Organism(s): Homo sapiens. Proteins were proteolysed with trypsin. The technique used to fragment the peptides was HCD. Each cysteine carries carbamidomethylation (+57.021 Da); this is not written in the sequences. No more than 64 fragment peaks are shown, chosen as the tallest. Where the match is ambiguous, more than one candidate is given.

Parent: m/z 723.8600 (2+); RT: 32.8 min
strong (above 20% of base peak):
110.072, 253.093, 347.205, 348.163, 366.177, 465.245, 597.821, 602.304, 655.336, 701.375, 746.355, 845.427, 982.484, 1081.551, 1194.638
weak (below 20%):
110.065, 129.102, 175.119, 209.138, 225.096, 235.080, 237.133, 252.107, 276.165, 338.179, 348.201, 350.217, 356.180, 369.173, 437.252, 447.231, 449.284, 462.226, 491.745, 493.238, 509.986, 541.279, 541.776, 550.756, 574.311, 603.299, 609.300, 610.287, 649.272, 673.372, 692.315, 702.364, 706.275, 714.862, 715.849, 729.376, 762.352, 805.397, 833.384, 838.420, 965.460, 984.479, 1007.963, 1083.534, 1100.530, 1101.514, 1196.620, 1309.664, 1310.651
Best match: HN[+0.9840]IVHVHFDATR [0.90]
Elemental formula: C64H95N21O18; Theoretical neutral mass: 1445.7164 Da; Precursor error: -7.6 ppm; Bonds covered: 11 of 11; Species: Homo sapiens; Neutral mass: 1445.705 Da; Order taken from the database: none
Explained peaks:
110.072: imm. H
175.119: y1
209.138: VH-CO internal
225.096: a2
235.080: b2-H2O
237.133: VH internal
253.093: b2
276.165: y2
338.179: a3
347.205: y3
348.163: b3-H2O
350.217: IVH internal
366.177: b3
437.252: a4
447.231: b4-H2O
449.284: IVHV internal
462.226: y4
465.245: b4
491.745: y8^2
541.279: y9^2
541.776: y9^2 isotope
574.311: a5
597.821: y10^2
602.304: b5
609.300: y5
655.336: y11^2
673.372: a6
701.375: b6
714.862: prec-H2O^2
746.355: y6
838.420: b7
845.427: y7
965.460: y8-NH3
982.484: y8
1081.551: y9
1100.530: b9
1194.638: y10
1309.664: y11